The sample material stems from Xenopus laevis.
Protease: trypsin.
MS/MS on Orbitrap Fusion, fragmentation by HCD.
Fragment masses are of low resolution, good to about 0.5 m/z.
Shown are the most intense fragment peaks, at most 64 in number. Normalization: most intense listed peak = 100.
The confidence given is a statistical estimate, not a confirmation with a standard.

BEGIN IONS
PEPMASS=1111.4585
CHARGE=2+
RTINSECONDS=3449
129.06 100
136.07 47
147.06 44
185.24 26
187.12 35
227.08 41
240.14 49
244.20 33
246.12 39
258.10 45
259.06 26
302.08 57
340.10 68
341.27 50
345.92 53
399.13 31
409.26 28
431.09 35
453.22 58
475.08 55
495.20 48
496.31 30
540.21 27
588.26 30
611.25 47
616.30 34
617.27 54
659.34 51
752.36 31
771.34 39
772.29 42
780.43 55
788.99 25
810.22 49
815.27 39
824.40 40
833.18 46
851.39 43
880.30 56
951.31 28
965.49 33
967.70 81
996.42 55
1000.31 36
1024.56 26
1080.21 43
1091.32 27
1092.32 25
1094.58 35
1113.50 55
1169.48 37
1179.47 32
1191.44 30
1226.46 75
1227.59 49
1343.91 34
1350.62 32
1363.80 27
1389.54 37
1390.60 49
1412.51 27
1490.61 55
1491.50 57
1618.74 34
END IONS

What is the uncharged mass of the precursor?
Subtract 1.00728 from the m/z and multiply the result by 2: 2220.902 Da.

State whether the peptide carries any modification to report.
Yes. Reportable: acetylation on the N-terminus.

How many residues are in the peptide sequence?
It has 20 residues.

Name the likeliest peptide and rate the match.
1) (ac)-MDGEEKTYGGCEGPDAMYVK, secure

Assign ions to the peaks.
| m/z | ion |
|---|---|
| 129.06 | y_1-18 |
| 136.07 | Y immonium |
| 147.06 | y_1 |
| 246.12 | y_2 |
| 345.92 | b_3 |
| 409.26 | y_3 |
| 475.08 | b_4 |
| 540.21 | y_4 |
| 611.25 | y_5 |
| 815.27 | b_7-18 |
| 833.18 | b_7 |
| 880.30 | y_8 |
| 996.42 | b_8 |
| 1169.48 | y_11 |
| 1226.46 | y_12 |
| 1227.59 | y_12 isotope |
| 1389.54 | y_13 |
| 1490.61 | y_14 |
| 1491.50 | y_14 isotope |
| 1618.74 | y_15 |